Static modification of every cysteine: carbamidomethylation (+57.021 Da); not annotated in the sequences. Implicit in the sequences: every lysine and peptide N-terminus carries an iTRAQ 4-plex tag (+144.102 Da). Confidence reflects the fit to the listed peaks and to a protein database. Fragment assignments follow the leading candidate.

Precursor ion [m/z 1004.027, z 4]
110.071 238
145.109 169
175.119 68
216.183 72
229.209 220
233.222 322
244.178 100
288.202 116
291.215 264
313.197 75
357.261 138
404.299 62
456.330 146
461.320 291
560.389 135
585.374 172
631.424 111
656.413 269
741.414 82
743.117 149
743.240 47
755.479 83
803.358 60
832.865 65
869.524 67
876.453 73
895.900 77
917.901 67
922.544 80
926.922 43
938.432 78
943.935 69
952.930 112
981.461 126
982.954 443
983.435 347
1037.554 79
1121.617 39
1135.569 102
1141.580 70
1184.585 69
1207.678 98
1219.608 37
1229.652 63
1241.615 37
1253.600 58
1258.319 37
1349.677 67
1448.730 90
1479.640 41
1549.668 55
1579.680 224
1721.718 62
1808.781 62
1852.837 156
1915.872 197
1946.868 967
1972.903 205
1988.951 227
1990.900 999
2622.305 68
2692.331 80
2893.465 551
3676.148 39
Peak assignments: 291.215 (y1); 404.299 (y2); 461.320 (y3); 560.389 (y4); 631.424 (y5); 922.544 (y8); 1207.678 (y11); 1184.585 (y23^2+); 2893.465 (y28); 1219.608 (y35^3+); 244.178 (b1); 357.261 (b2); 456.330 (b3); 585.374 (b4); 656.413 (b5); 755.479 (b6); 869.524 (b7); 2622.305 (b24); 1241.615 (b36^3+); 216.183 (a1); 110.071 (imm(H)); 145.109 (tag ion)
Proposed peptide: VLVEAVNNHPDTVLSGALEHSGSEALGLDAGYAVGLK, carrying a sodium ion in place of a proton (+21.982 Da) at an undetermined site (prob. 90%)
Source protein: 4-hydroxy-tetrahydrodipicolinate reductase (dapB, Q5F5Y7)
Protein's organism: Neisseria gonorrhoeae
Observed mass: 4012.079 Da

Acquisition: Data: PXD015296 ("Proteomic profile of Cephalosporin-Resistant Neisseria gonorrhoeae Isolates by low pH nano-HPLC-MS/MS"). The sample comes from Neisseria gonorrhoeae. Enzyme used for proteolysis: trypsin. MS instrument: Q Exactive.